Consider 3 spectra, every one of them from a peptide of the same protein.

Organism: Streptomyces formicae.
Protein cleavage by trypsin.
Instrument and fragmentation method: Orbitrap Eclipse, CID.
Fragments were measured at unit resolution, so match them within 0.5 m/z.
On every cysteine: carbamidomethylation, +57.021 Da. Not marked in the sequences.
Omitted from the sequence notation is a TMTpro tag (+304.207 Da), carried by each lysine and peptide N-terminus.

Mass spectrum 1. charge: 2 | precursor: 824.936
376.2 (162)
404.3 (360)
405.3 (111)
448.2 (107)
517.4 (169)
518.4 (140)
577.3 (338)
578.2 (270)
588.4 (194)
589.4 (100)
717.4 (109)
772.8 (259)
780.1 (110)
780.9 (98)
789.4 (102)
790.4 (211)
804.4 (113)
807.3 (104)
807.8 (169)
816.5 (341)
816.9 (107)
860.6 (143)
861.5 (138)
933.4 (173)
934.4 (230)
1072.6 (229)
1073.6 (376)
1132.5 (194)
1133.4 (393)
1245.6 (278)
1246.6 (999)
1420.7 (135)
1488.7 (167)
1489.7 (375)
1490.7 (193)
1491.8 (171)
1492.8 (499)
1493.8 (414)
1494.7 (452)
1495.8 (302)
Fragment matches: 448.2: y3+, 577.3: y4+, 789.4: y6+, 933.4: y8+, 1132.5: y10+, 1245.6: y11+, 404.3: b1+, 517.4: b2+, 588.4: b3+, 860.6: b6+, 1072.6: b8+, 376.2: a1+, 816.9: precursor-NH3++, 405.3: b1+ iso1, 589.4: b3+ iso1
Peptide call: VIAQGSPDELCR
Match confidence: near certain, 99%

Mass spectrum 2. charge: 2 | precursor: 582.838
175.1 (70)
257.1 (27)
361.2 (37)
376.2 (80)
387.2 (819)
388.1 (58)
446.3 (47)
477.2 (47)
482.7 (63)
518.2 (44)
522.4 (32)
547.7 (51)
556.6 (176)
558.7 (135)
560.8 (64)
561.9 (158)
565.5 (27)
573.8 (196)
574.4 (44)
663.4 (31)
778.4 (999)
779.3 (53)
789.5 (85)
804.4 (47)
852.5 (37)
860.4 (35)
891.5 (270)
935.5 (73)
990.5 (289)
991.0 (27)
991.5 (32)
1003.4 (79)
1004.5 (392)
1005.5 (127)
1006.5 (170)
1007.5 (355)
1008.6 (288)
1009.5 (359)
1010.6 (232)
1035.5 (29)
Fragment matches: 175.1: y1+, 387.2: y3+, 789.5: y6+, 376.2: b1+, 477.2: b2+, 663.4: b3+, 778.4: b4+, 891.5: b5+, 990.5: b6+, 257.1: y2-NH3+, 573.8: precursor-H2O++, 388.1: y3+ iso1, 779.3: b4+ iso1
Peptide call: ATWDLVR
Match confidence: near certain, 99%

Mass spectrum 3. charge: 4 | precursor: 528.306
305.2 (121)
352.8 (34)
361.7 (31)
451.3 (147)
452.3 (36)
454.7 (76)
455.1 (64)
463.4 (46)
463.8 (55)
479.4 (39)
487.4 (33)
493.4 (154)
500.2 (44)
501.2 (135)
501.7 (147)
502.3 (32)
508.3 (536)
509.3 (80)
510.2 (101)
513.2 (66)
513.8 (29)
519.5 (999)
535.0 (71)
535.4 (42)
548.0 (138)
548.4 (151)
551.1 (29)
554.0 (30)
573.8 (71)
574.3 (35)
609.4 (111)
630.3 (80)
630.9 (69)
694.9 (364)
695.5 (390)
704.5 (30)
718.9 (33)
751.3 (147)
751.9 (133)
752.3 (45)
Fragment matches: 451.3: y1+, 508.3: y2+, 609.4: y3+, 305.2: y3++, 573.8: b7++, 630.3: b8++, 694.9: b9++, 751.3: b10++, 704.5: y4-H2O+, 452.3: y1+ iso1, 509.3: y2+ iso1
Peptide call: HTLEDVFLELTGK
Match confidence: near certain, 99%

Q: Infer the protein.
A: ABC-type xenobiotic transporter (KY5_1850, A0A291Q5Q5).

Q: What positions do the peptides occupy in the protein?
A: ATWDLVR (169-175), VIAQGSPDELCR (209-220), HTLEDVFLELTGK (291-303).

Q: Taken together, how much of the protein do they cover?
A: 10%, that is 32 of 307 residues.